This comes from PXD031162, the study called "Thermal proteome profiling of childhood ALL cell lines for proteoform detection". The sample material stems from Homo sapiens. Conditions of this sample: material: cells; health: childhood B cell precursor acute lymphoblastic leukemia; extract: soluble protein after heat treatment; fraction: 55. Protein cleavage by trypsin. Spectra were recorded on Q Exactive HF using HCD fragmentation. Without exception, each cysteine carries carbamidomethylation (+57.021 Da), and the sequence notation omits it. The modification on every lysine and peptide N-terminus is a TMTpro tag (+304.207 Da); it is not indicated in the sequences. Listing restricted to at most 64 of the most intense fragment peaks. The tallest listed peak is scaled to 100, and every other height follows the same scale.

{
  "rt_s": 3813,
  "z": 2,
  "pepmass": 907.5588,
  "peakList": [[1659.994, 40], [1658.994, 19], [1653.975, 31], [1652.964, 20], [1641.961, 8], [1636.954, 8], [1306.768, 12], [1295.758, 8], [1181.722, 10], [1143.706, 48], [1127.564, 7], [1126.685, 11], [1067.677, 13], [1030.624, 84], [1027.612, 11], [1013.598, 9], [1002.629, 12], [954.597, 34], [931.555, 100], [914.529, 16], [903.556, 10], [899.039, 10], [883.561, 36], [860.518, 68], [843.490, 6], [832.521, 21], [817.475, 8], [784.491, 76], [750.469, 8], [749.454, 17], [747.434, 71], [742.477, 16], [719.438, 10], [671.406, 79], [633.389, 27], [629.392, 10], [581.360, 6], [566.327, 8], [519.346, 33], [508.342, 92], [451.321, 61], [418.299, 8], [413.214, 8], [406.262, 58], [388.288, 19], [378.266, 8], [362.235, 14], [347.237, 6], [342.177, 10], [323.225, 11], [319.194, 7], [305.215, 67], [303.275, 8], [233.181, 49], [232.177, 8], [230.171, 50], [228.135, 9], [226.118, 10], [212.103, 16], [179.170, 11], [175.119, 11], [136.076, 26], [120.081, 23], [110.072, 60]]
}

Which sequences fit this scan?
1) TLNNLAVLYGK (secure)

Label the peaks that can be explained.
451.321 y1, 508.342 y2, 671.406 y3, 784.491 y4, 883.561 y5, 954.597 y6, 1067.677 y7, 1181.722 y8, 1295.758 y9, 406.262 b1, 519.346 b2, 633.389 b3, 747.434 b4, 860.518 b5, 931.555 b6, 1030.624 b7, 1143.706 b8, 1306.768 b9, 843.490 b5-17, 914.529 b6-17, 1013.598 b7-17, 1126.685 b8-17, 378.266 a1, 719.438 a4, 832.521 a5, 903.556 a6, 1002.629 a7, 899.039 precursor-17^2, 228.135 internal LN, 342.177 internal LNN, 413.214 internal NNLA, 136.076 immonium Y, 305.215 tag ion

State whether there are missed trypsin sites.
The peptide contains none.

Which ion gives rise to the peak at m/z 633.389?
Ion: b3. m/z: 633.389. Corresponds to the first 3 residues (TLN), charge 1+.

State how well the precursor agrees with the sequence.
Calculation gives m/z 907.5552, hence an error of +4.0 ppm.